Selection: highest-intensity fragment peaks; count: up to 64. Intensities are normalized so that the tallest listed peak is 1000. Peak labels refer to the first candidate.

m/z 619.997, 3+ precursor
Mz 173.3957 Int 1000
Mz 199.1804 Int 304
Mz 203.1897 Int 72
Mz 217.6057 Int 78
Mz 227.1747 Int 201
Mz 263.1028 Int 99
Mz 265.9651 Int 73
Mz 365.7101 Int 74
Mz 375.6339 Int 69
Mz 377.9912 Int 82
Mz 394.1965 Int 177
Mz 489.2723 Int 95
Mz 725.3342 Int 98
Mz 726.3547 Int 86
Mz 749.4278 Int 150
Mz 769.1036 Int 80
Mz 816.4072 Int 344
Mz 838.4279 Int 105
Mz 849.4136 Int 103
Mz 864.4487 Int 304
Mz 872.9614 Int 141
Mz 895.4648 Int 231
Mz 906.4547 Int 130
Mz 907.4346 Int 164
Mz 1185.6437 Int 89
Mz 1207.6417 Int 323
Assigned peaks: 749.4278 [y6]; 864.4487 [y7]; 1207.6417 [y10]; 816.4072 [y14 2+]; 872.9614 [y15 2+]; 227.1747 [b2]; 895.4648 [b8]; 199.1804 [a2]; 263.1028 [FD internal]
Plausible peptides:
* IIGTHEPFVDQFDVLK (90%)
Modifications: none; Chemical formula: C87H132N20O25; Monoisotopic mass: 1856.9672 Da; Protein: Uncharacterized protein (FEAC_24340, A0A0D8FRA0); Location: 270-285; Taxon: Ferrimicrobium acidiphilum; Observed mass: 1856.969 Da

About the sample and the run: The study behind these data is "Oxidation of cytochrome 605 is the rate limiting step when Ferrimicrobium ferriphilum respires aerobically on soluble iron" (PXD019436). The sample under study is from Ferrimicrobium acidiphilum DSM 19497. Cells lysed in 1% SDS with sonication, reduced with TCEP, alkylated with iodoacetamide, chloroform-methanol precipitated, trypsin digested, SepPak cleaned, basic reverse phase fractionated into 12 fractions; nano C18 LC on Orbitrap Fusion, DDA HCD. The sample: run type: fraction series; strain: DSM 19497; material: cells; fraction: basic reverse phase fraction 12. For digestion, trypsin was used. Spectra from Orbitrap Fusion, fragmentation method HCD.